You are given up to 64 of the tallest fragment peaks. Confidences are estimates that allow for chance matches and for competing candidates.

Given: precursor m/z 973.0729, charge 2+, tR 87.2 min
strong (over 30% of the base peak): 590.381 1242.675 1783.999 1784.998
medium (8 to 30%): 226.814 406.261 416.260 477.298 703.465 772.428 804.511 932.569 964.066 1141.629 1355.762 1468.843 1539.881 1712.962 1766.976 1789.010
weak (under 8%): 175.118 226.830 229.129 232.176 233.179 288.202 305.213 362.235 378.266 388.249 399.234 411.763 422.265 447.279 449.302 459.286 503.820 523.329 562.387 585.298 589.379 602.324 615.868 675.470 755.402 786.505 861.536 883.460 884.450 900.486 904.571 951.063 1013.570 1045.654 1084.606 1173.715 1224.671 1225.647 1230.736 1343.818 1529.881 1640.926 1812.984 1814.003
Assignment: [TMTpro]-TALITGALQGIGEGIAR (confidence 99%)
Precursor error: -0.8 ppm | Matched intensity: 58% | Bonds covered: 13 of 16 | Observed mass: 1944.131 Da | Residues whose order the peaks leave open: G12-E13, G14-A16
Explained peaks: {"1242.68": "y13", "590.38": "b3", "703.47": "b4", "477.30": "b2", "1355.76": "y14", "1539.88": "y16", "406.26": "b1", "1141.63": "y12", "416.26": "y4", "1468.84": "y15", "964.07": "precursor-18^2", "932.57": "b7", "804.51": "b5", "772.43": "y8", "1013.57": "y10", "602.32": "y6", "900.49": "y9", "1045.65": "b8", "175.12": "y1", "1084.61": "y11", "305.21": "cleaved tag", "562.39": "a3", "1173.72": "b9", "675.47": "a4", "861.54": "b6", "378.27": "a1", "1529.88": "b13", "1230.74": "b10", "449.30": "a2", "459.29": "b2-18", "1343.82": "b11", "229.13": "y2-17", "585.30": "y6-17", "1224.67": "y13-18", "755.40": "y8-17", "399.23": "y4-17", "883.46": "y9-17", "904.57": "a7", "786.51": "b5-18", "1225.65": "y13-17"}

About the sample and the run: Digest: trypsin. Data were collected on Orbitrap Fusion Lumos.